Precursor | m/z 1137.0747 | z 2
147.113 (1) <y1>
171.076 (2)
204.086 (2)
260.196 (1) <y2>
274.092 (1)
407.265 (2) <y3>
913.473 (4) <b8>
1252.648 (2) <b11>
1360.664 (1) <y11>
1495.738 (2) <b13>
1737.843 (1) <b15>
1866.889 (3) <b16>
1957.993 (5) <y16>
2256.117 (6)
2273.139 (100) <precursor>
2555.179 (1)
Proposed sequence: SLDQEIARPLENENQEFLK, 90%
Modified residues: none
Chemical formula: C98H157N27O35
Calculated mass: 2272.1335 Da
Precursor mass error: +0.6 ppm
Matched intensity: 91%
Backbone bonds with an ion: 8 of 18
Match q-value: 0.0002
Taxon: Homo sapiens
Measured neutral mass: 2272.135 Da

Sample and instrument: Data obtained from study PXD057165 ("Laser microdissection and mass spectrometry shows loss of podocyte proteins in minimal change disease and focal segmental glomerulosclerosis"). Sample species: Homo sapiens. Experimental condition: material: kidney glomeruli (laser-microdissected, FFPE biopsy); clinical group: primary focal segmental glomerulosclerosis. Peptides were produced with trypsin as the protease. Spectra were acquired on Q Exactive.